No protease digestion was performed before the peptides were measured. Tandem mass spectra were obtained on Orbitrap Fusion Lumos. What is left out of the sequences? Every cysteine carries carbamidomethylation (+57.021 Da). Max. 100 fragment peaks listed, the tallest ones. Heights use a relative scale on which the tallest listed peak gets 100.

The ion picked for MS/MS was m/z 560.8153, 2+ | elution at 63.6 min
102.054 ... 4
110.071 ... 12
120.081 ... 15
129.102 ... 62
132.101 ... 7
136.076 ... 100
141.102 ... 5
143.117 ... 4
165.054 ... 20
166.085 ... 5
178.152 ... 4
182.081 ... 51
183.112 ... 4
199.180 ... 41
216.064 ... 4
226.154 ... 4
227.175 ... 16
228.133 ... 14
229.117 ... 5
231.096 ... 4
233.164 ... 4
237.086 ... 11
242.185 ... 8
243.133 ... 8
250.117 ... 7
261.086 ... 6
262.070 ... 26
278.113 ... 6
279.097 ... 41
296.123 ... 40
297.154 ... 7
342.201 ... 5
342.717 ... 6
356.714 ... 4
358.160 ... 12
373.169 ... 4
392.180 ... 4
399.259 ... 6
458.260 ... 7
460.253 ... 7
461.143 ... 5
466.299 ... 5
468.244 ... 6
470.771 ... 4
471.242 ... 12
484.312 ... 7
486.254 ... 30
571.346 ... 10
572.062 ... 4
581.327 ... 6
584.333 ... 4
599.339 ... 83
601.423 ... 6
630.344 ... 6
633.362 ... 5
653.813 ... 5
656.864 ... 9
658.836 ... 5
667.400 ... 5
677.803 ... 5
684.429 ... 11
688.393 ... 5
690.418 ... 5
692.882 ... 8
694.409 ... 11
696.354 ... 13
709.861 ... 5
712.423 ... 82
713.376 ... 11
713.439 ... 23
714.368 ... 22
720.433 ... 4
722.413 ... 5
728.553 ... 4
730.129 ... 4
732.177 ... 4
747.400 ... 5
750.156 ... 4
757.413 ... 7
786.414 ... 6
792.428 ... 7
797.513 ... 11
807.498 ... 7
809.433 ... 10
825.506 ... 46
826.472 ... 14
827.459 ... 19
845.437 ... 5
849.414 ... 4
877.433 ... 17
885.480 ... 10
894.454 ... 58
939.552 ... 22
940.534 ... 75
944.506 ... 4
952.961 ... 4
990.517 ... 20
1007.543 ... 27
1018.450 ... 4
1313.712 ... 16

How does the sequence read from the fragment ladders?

The precursor is at m/z 560.8153, its charge is 2+, and its neutral mass is 1119.616 Da.

Beginning at water plus a proton (19.018), read the y ions from the C-terminus:
y1 182.081: +163.063 = Y
y2 296.123: +114.042 = N
y? 894.454: +598.331 = an unassigned stretch
y? 1007.543: +113.089 = L/I
Remaining mass between the last y ion and MH+: 113.08 = L/I

Start at 1.007 (a proton) and follow the b series from the N-terminus:
b2 227.175: +226.168 = a gap consistent with L/I + L/I
b4 484.312: +257.137 = a gap consistent with E + K, or R + T
b5 599.339: +115.027 = D
b6 712.423: +113.084 = L/I
b7 825.506: +113.083 = L/I
b8 939.552: +114.046 = N
From: last b ion; to: whole peptide (MH+ - H2O); difference: 163.06 = Y

The steps fix LL[gap 257.137]DLLNY, where a mass stands for residues that they leave open. L stands for leucine or isoleucine, which have the same mass.

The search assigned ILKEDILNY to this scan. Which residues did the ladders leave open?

Gap 257.137 -> KE (257.138)
Total: 1119.618 Da calculated, 1119.616 Da from the precursor.

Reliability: almost certain, 98%
Marked peaks: 102.054 -> Imm-E; 136.076 -> Imm-Y; 182.081 -> y1; 199.180 -> a2; 227.175 -> b2; 228.133 -> internal LN; 229.117 -> internal DI; 242.185 -> internal LK; 278.113 -> y2-H2O; 279.097 -> y2-NH3; 296.123 -> y2; 342.201 -> internal DIL; 356.714 -> b6++; 358.160 -> internal EDI; 373.169 -> internal KED; 392.180 -> y3-NH3; 466.299 -> b4-H2O; 471.242 -> internal EDIL; 484.312 -> b4; 486.254 -> internal LKED; 571.346 -> a5; 581.327 -> b5-H2O; 599.339 -> b5; 684.429 -> a6; 694.409 -> b6-H2O; 712.423 -> b6; 797.513 -> a7; 807.498 -> b7-H2O; 825.506 -> b7; 877.433 -> y7-NH3; 894.454 -> y7; 939.552 -> b8; 990.517 -> y8-NH3; 1007.543 -> y8